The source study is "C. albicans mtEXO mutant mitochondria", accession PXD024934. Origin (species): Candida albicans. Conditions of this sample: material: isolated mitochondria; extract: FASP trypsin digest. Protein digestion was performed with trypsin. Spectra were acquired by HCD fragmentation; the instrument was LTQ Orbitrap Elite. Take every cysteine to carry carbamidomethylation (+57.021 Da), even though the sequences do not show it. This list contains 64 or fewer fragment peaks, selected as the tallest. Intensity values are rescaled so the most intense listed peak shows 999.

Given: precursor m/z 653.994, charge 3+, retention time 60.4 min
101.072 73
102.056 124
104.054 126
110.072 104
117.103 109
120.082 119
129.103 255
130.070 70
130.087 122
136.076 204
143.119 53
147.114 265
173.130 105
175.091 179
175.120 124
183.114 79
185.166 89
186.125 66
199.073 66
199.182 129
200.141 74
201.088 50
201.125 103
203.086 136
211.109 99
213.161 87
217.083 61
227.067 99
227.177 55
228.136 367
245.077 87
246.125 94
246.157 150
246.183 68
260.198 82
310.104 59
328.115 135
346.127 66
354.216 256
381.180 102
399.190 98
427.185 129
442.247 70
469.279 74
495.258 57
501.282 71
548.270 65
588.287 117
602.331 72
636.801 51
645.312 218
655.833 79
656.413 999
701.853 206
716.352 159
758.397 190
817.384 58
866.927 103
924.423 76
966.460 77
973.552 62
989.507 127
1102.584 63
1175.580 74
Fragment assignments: y1 +R at 175.120, y2 +A at 246.157, y5 +NLE at 602.331, y9 at 989.507, y9^2+ at 495.258, y11 +GE at 1175.580, y11^2+ at 588.287, y12^2+ +N at 645.312, y13^2+ +L at 701.853, y14^2+ +L at 758.397, b2 +ED at 245.077, b3 +T at 346.127, y12-NH3^2+ at 636.801, b2-H2O at 227.067, b3-H2O at 328.115, b4-H2O at 427.185, a1 at 102.056, a2 at 217.083
Assignment: EDTVLLNGEGSKDNLEAR, probability 99%
Theoretical neutral mass: 1958.9545 Da; Residues the ladder does not order: E1-D2, G8-E9, G10-D13, N14-E16